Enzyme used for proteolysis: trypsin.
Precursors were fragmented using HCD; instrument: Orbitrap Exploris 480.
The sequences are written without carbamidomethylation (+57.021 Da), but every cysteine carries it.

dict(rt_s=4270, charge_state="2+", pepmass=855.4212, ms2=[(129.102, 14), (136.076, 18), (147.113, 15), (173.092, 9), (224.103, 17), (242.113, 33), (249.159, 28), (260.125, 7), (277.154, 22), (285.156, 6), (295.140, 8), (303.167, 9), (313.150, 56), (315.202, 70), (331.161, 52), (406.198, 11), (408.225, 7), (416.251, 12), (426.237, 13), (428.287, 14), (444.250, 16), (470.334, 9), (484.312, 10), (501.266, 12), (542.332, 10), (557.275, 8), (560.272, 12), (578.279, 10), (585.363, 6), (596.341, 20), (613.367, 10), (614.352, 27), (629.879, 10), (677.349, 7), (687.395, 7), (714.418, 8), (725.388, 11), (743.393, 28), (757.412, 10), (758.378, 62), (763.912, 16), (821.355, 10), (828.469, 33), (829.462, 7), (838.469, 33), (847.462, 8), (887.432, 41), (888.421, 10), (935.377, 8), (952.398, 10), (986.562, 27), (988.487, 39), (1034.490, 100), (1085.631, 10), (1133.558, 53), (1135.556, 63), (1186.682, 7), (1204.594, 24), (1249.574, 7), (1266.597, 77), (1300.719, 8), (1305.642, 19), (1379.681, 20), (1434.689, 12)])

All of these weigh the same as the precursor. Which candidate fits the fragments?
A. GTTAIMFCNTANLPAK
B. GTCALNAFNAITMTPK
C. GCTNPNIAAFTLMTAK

Candidate A: GTTAIMFCNTANLPAK. Matched b and y ions: 13 for A, 2 for B and 1 for C.

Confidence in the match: confident, 99%
Fragment annotation: y1 = 147.113; y3 = 315.202; y4 = 428.287; y5 = 542.332; y6 = 613.367; y7 = 714.418; y9 = 988.487; y10 = 1135.556; y11 = 1266.597; y12 = 1379.681; b3 = 260.125; b4 = 331.161; b5 = 444.250; y1-H2O = 129.102; y6-NH3 = 596.341; y11-NH3 = 1249.574; b3-H2O = 242.113; b4-H2O = 313.150; b5-H2O = 426.237; b6-H2O = 557.275; a4 = 303.167; a5 = 416.251; int. TA = 173.092